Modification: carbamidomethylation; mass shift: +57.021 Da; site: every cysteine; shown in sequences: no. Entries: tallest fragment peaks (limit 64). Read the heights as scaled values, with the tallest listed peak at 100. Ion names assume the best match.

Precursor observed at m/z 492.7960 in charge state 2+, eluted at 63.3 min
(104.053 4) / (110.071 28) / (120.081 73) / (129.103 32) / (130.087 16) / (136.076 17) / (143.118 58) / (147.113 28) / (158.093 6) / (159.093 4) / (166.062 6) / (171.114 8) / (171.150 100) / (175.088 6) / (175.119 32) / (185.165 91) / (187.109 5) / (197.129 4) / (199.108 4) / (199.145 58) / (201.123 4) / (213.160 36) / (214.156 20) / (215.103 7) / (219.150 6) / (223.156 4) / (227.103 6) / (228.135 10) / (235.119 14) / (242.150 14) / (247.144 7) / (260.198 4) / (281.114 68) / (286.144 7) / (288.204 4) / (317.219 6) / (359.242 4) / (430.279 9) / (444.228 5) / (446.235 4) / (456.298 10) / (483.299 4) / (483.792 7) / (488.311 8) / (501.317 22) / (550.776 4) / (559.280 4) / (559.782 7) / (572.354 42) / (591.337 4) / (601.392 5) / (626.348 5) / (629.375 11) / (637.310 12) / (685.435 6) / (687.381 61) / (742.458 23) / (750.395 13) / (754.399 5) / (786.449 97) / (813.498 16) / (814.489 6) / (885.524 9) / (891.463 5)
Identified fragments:
ion	m/z
y(1) +R	175.119
y(2) +L	288.204
y(3) +A	359.242
y(4) +A	430.279
y(5) +A	501.317
y(6) +A	572.354
y(7) +D	687.381
y(8) +V	786.449
y(9) +V	885.524
b(2) +VV	199.145
b(7)	626.348
y(1)-NH3	158.093
a(2)	171.150
precursor-H2O(2+)	483.792
Peptide: VVVDAAAALR
Conf.: 0.99
Monoisotopic mass: 983.5764 Da; Precursor mass error: +1.1 ppm; Share of listed intensity explained: 38%; Protein's organism: Bombyx mori; Residues the ladder does not order: none

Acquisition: The biological source of the sample is Bombyx mori. Conditions of this sample: material: whole animal; time: pupa, day 3 post-pupation; stage: pupa. The protein sample was treated with trypsin for digestion. The measurements used Orbitrap Exploris 480 as the mass spectrometer and HCD for fragmentation.